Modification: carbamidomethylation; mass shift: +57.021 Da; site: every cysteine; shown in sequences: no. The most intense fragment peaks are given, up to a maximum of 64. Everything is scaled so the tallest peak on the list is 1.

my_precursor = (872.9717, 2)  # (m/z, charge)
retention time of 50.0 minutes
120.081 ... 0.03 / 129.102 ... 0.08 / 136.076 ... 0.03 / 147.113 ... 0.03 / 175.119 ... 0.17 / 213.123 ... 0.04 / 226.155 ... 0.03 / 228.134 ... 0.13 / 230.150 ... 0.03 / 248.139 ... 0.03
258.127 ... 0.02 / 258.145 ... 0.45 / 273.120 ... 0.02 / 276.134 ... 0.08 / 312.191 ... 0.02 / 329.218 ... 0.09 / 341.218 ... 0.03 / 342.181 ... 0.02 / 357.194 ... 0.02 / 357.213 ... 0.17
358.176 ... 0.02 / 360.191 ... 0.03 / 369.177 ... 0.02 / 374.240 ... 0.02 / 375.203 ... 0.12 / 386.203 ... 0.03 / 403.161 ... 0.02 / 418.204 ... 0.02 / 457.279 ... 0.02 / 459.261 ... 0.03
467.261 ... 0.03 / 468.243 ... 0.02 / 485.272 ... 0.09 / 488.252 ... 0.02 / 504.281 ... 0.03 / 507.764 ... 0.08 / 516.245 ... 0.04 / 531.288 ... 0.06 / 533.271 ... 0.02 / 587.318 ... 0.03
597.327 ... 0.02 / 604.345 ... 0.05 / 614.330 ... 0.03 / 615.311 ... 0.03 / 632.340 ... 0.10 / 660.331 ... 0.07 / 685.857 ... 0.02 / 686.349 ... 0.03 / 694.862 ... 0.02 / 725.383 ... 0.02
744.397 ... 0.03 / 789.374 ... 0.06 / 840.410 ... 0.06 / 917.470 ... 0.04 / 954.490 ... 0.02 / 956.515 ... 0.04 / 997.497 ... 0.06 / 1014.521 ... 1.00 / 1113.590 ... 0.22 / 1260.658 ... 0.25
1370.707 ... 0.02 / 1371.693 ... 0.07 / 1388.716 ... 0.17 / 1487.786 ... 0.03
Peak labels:
* 120.081 = immonium F
* 175.119 = y1
* 226.155 = int. PK
* 228.134 = int. VQ
* 230.150 = a3
* 248.139 = int. QF-CO
* 258.145 = b3
* 273.120 = y2-NH3
* 276.134 = int. QF
* 329.218 = a4
* 341.218 = int. LVQ
* 357.213 = b4
* 375.203 = int. VQF
* 418.204 = y3
* 457.279 = a5
* 467.261 = b5-H2O
* 468.243 = b5-NH3
* 485.272 = b5
* 507.764 = y8^2
* 531.288 = y4
* 597.327 = int. PKEEL
* 604.345 = a6
* 614.330 = b6-H2O
* 615.311 = b6-NH3
* 632.340 = b6
* 660.331 = y5
* 685.857 = y11-H2O^2
* 686.349 = y11-NH3^2
* 694.862 = y11^2
* 725.383 = int. PKEELQ
* 744.397 = y12^2
* 789.374 = y6
* 917.470 = y7
* 997.497 = y8-NH3
* 1014.521 = y8
* 1113.590 = y9
* 1260.658 = y10
* 1370.707 = y11-H2O
* 1371.693 = y11-NH3
* 1388.716 = y11
* 1487.786 = y12
Sequences that fit:
- SGLVQFVPKEELQDR (0.99)
Modifications: none; Elemental formula: C77H125N21O25; Share of listed intensity explained: 85%; Protein: Tyrosine--tRNA ligase, cytoplasmic (YARS1, P54577); Position in protein: 404-418; Protein's organism: Homo sapiens; Precursor neutral mass: 1743.929 Da

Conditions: Organism(s): Homo sapiens. The sample: clinical group: histologically normal; time: fetal; material: liver; extract: basic reversed-phase peptide fractionation; method: basic reversed-phase fractionation, LTQ Orbitrap Elite; fraction: 07. Fragmentation was carried out by HCD.